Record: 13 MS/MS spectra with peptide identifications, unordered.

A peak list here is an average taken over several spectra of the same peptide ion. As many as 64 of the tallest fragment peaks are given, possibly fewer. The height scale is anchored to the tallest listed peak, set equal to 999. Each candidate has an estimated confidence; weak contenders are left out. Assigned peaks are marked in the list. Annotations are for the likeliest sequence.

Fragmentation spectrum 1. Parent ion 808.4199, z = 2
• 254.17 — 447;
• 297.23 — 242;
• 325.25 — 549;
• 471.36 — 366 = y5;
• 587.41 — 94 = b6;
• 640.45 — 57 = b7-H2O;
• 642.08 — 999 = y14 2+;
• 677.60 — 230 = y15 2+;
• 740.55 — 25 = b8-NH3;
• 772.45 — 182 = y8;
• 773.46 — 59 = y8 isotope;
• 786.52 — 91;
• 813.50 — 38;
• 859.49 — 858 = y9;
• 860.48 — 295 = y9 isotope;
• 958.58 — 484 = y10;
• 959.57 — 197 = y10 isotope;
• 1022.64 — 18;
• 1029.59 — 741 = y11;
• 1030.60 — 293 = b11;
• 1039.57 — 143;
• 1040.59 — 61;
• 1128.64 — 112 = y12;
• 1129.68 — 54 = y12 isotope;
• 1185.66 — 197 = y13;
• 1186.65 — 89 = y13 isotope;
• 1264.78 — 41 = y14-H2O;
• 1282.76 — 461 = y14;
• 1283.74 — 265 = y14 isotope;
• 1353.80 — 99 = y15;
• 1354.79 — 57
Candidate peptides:
#1 VYAPGVAVSEGN(deam)GGLPK | very high, 99%

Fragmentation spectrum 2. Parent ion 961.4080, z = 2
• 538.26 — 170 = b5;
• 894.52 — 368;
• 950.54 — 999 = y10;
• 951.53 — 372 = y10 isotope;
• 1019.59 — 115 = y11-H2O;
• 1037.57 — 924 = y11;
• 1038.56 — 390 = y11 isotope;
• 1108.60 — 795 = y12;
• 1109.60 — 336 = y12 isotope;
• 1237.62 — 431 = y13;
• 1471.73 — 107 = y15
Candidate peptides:
#1 YGDDSFEASGPPSGASYSK | high, 90%

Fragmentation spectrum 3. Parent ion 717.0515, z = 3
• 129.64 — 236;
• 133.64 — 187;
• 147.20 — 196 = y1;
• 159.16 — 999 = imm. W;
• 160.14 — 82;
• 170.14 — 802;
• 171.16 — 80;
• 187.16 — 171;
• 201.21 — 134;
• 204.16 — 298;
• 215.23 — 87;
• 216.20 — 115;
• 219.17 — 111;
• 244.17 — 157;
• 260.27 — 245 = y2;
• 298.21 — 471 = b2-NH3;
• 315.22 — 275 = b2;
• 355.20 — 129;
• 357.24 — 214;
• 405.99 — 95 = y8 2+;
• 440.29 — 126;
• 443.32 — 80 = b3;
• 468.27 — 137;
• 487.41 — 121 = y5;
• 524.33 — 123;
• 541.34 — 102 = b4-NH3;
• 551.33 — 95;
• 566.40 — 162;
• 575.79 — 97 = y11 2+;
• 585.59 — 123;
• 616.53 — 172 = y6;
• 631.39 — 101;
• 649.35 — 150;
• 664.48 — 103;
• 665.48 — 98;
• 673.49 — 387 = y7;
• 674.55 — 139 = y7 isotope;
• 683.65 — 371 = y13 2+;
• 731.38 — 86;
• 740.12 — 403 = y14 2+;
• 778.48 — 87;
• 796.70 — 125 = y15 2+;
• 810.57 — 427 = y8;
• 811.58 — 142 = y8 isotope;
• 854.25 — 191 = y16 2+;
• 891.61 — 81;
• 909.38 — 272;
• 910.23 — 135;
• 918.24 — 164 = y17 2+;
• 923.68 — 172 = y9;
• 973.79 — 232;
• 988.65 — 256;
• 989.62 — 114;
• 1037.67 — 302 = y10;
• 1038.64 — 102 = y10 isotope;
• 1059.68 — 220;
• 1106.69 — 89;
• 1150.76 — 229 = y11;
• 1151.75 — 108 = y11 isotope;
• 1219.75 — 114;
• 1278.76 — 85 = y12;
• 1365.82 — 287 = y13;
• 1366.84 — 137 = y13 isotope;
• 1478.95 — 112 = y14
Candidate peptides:
#1 WQQDILSQLNLHGEGAVLK | very high, 99%

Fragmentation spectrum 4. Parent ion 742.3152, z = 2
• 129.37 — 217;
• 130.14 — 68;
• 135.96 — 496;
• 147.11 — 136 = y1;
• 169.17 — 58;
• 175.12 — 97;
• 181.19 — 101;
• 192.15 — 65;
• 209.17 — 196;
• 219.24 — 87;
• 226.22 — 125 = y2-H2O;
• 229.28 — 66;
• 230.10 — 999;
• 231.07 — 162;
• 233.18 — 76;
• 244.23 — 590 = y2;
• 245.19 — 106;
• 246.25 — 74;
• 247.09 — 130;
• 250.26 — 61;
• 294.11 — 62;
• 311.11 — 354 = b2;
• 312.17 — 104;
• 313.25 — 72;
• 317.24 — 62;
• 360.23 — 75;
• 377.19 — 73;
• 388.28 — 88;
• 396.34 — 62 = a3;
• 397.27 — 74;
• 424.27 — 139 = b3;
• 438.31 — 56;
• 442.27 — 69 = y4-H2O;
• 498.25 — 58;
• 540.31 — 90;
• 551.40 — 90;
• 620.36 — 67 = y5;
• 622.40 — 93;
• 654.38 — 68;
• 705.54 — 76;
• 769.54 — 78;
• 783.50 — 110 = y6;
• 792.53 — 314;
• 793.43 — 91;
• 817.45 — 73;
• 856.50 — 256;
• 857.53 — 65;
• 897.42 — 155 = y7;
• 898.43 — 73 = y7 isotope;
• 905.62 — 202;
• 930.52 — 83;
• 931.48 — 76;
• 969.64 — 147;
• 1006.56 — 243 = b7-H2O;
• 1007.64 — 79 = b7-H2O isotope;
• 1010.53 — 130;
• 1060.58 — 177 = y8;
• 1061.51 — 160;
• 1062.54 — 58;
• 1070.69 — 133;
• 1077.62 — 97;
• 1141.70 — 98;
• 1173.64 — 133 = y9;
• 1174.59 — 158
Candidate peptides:
#1 YM(ox)IYNYC(cam)TDPK | very high, 99%

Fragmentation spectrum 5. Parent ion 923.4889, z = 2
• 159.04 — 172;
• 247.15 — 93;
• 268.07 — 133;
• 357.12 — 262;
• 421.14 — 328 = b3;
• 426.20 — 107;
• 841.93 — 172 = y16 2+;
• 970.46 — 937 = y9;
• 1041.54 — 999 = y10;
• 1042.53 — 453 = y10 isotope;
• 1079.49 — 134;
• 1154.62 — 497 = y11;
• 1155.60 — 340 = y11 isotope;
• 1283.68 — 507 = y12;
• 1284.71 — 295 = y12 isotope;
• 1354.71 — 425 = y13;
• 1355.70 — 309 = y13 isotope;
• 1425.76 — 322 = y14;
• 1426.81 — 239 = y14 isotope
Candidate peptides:
#1 YKEAAELAAESPQGLLR | high, 90%

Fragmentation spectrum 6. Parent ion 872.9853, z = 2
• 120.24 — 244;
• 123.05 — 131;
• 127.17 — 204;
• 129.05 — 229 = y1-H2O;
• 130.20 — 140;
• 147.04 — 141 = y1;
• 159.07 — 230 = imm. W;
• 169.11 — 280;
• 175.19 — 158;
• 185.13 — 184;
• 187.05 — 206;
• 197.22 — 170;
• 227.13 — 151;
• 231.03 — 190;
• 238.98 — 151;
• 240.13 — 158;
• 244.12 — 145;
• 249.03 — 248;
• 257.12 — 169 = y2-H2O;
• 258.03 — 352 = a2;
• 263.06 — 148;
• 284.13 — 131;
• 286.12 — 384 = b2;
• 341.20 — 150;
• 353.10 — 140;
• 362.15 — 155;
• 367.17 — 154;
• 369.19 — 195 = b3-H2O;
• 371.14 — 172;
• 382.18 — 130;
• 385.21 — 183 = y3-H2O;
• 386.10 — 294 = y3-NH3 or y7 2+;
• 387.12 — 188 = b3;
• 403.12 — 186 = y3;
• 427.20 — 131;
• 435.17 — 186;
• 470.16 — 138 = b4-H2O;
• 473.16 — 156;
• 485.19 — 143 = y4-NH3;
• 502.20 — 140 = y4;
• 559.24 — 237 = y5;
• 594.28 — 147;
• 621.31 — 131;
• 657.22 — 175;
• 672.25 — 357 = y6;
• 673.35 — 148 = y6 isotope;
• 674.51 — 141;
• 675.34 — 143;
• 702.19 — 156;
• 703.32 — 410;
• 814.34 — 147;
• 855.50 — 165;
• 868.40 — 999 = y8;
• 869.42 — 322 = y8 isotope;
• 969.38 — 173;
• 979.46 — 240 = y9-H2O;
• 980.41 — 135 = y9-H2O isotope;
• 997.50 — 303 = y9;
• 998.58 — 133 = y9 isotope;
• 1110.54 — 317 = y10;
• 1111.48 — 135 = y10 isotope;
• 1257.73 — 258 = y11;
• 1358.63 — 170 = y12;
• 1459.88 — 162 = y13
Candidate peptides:
#1 VWTTFLEPVLGVQQK | very high, 99%

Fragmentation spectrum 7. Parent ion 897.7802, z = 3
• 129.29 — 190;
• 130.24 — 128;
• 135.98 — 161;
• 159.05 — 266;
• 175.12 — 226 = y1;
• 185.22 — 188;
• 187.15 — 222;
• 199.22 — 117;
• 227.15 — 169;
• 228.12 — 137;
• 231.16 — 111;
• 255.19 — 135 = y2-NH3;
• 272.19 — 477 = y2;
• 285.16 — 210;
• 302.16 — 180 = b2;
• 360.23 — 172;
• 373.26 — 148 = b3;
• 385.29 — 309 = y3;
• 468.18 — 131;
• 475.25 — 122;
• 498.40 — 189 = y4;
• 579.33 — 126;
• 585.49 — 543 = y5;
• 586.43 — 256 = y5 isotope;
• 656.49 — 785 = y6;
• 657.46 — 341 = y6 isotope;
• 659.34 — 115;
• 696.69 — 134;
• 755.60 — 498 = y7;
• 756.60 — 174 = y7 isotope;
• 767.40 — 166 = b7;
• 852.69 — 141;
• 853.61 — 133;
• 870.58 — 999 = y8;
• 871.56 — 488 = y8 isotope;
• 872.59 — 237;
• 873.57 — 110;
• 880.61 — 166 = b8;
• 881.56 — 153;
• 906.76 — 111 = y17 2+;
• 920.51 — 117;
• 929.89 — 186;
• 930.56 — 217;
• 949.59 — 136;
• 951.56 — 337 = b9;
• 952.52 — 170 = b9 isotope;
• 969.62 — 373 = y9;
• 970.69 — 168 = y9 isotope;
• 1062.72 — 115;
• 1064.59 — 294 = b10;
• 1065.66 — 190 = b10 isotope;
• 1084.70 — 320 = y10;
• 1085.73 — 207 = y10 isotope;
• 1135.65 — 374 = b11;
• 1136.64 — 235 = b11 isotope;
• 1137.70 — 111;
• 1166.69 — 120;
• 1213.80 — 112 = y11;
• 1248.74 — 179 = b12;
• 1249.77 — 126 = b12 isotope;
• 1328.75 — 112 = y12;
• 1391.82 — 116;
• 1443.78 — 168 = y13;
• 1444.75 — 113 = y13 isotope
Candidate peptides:
#1 WDAAADHLALALDDEDVDVASLLPR | very high, 99%

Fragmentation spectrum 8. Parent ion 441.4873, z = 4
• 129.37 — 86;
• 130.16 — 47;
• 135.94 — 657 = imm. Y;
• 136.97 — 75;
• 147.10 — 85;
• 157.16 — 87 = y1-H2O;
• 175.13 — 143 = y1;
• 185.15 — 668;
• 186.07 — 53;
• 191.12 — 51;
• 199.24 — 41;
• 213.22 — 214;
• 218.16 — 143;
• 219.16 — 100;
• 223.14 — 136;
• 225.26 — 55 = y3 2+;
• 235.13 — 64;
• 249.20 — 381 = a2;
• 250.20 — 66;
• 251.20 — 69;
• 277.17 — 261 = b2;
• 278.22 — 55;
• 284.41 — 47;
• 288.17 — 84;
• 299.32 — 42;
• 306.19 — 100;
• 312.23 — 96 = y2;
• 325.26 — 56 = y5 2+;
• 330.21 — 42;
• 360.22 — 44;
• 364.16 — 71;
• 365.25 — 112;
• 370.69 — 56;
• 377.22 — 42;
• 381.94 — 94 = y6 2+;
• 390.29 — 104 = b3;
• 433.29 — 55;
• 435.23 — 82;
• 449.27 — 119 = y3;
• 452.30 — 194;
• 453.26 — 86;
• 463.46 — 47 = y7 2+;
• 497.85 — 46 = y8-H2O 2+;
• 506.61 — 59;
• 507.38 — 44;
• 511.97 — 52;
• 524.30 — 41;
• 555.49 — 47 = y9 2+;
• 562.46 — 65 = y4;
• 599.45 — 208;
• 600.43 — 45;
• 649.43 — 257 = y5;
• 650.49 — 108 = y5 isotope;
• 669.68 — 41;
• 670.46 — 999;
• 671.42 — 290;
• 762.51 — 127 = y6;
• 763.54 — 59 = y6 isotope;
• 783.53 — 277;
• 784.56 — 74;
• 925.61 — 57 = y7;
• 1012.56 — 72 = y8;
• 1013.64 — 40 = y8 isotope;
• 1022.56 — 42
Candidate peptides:
#1 YILYTPSYLSLHHR | very high, 99%

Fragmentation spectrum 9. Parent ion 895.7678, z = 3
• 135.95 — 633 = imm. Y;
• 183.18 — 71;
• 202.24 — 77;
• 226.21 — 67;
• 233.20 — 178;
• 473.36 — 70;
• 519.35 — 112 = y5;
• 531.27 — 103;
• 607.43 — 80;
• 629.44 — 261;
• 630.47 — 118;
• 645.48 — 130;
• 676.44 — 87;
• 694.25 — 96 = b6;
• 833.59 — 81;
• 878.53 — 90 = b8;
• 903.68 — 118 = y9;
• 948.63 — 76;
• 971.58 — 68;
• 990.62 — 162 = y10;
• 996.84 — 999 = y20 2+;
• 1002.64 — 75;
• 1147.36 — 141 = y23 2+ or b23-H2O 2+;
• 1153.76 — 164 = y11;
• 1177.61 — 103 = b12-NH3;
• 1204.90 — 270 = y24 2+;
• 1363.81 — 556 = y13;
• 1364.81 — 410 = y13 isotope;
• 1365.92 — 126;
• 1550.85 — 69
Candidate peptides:
#1 YNDDGEPSSTAGKPIYSAIISSGIDK | high, 90%

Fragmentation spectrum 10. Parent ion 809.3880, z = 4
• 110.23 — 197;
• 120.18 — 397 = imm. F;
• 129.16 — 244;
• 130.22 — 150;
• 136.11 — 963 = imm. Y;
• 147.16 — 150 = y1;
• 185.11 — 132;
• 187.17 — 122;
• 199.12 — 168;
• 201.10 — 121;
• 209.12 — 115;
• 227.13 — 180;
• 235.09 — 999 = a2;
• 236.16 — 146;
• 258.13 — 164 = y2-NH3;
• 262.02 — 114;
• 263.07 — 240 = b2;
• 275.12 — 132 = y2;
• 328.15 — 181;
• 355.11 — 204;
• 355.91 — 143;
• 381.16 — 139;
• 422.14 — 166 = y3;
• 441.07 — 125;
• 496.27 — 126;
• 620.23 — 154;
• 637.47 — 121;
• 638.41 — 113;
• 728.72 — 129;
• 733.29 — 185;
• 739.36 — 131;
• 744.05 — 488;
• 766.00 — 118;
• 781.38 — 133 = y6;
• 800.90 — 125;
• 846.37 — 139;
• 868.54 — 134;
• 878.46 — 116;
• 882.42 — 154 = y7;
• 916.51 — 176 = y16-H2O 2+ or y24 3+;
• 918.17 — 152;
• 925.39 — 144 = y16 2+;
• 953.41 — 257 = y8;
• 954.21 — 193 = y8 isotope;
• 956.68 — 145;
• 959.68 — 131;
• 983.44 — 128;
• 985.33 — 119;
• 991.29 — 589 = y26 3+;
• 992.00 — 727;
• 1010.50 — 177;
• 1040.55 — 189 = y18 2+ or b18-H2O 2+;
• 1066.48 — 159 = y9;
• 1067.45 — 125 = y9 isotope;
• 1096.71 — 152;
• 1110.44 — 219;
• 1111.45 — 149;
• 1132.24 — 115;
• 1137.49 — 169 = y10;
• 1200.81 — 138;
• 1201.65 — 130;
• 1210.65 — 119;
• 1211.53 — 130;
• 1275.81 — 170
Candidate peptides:
#1 YVPETLMHALTELEN(deam)AFHALATDDEFQK | very high, 99%

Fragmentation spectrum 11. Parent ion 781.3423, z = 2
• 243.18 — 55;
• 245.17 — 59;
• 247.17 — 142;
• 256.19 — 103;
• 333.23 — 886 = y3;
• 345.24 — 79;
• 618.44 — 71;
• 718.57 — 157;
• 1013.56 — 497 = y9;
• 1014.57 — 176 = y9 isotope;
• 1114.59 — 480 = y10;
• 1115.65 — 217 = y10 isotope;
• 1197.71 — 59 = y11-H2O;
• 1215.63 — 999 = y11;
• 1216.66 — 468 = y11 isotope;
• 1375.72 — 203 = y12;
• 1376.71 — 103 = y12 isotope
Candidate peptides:
#1 WC(cam)TTMLYSADGTR | high, 90%

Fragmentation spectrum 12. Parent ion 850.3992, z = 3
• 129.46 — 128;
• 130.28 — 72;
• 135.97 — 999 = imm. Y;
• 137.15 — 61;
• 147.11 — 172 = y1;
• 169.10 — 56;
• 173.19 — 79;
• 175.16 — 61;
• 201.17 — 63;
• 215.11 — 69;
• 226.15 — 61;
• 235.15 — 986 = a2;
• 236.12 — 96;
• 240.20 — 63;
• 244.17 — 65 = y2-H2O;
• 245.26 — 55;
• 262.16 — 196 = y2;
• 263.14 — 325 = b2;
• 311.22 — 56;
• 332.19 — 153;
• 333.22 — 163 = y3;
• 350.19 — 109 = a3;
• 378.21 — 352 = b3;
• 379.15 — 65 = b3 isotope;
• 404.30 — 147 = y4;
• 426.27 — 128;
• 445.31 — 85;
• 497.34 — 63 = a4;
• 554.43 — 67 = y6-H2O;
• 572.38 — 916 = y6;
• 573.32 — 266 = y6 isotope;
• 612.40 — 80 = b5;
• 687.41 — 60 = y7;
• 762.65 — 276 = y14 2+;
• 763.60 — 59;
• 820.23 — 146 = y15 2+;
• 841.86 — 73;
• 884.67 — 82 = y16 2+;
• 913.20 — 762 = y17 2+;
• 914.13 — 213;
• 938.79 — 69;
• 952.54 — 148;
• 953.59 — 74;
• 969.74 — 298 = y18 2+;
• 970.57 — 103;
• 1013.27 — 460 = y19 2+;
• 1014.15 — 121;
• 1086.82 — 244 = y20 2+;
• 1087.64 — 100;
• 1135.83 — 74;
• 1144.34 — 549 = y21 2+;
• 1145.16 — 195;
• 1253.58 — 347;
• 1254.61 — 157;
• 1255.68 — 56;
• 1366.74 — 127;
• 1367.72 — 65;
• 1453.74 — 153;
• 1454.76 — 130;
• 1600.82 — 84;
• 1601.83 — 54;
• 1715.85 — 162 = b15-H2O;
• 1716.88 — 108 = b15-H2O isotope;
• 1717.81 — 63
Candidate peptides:
#1 YVDFSIGEDSGFIRFEDPAAADK | very high, 99%

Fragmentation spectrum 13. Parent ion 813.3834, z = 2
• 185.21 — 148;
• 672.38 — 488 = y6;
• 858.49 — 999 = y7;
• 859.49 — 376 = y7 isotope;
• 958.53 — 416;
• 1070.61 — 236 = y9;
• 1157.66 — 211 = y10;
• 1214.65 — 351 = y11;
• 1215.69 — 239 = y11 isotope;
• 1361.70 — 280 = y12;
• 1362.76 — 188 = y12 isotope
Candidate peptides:
#1 YTFGSIVWSDGEHK | high, 90%

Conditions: Taxonomy: Zea mays. Fragment ions were generated by HCD. MS2 resolution: low (0.5 m/z tolerance).